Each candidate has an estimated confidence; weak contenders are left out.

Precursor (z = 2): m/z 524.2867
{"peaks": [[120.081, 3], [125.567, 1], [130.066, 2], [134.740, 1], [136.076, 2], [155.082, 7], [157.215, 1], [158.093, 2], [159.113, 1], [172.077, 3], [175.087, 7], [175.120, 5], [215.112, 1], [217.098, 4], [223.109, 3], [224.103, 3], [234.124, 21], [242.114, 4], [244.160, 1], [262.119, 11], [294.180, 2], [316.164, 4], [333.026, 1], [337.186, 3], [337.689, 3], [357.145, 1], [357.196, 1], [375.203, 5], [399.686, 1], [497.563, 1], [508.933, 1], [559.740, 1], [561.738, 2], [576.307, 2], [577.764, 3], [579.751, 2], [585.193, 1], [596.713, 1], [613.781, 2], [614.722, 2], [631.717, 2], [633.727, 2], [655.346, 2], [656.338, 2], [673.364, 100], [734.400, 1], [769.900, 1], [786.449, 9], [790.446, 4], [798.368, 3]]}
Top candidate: NFIPGSVTGR
Estimated confidence: probable
Monoisotopic mass: 1046.5509 Da | Precursor error: +7.6 ppm | Matched intensity: 74% | Cleavages seen: 4 of 9 | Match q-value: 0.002 | Protein match: Integrin beta (MGAL_10B081460, A0A8B6DS00) | Organism: Mytilus galloprovincialis | Residues the ladder does not order: N1-F2, G5-G9
Ion assignments: 120.08 [Imm-F] | 155.08 [int PG] | 158.09 [y1-NH3] | 175.12 [y1] | 215.11 [y2-NH3] | 224.10 [int PGS-H2O] | 234.12 [a2] | 242.11 [int PGS] | 262.12 [b2] | 316.16 [y3-NH3] | 337.19 [y7++] | 357.20 [b3-H2O] | 375.20 [b3] | 576.31 [y6] | 656.34 [y7-NH3] | 673.36 [y7] | 786.45 [y8]

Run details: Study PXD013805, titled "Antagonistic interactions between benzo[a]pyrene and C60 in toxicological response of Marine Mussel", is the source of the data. Organism(s): Mytilus galloprovincialis. The sample: material: digestive gland. The peptides result from digestion with trypsin. What were the spectra measured on? LTQ Orbitrap Velos.